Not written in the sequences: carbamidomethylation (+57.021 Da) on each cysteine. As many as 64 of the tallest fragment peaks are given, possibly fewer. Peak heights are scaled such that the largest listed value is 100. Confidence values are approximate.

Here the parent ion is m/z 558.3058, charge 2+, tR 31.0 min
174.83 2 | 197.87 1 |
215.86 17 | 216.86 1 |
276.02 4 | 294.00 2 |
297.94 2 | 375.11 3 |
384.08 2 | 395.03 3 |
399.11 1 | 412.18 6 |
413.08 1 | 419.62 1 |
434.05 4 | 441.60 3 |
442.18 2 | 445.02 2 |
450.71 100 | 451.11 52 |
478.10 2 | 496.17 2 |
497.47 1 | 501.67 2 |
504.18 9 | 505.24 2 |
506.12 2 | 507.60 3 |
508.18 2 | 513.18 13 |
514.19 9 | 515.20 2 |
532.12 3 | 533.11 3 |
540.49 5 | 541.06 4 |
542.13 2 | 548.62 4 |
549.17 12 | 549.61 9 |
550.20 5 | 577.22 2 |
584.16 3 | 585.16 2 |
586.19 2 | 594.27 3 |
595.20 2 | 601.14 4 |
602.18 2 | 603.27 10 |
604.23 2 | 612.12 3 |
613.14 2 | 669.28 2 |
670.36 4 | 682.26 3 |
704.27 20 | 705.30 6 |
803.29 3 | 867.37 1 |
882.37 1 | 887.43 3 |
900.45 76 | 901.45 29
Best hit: TNPVTVEVTR
Chance of being right: 99%
Close rivals: none found
Modified residues: none
Calculated mass: 1114.5982 Da
Precursor error: -1.1 ppm
Share of listed intensity explained: 67%
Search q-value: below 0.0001
Order not shown by the fragments: T1-N2, T9-R10
Annotated peaks:
b2+	215.86
y2+	276.02
y3+	375.11
a4+	384.08
b4-NH3+	395.03
b4+	412.18
b4+ iso1	413.08
y8++	450.71
y4+	504.18
y4+ iso1	505.24
b5+	513.18
p-H2O++	549.17
y5-NH3+	586.19
b6-H2O+	594.27
y5+	603.27
y5+ iso1	604.23
b6+	612.12
b6+ iso1	613.14
y6+	704.27
y6+ iso1	705.30
y7+	803.29
y8+	900.45
y8+ iso1	901.45

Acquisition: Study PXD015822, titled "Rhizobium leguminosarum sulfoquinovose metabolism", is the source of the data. Organism(s): Rhizobium cf. leguminosarum. Sample details: material: whole cell lysate; treatment: sulfoquinovose. Protease: trypsin. Fragmentation: CID; instrument: LTQ Orbitrap Elite. Expect fragment mass errors of up to 0.5 m/z.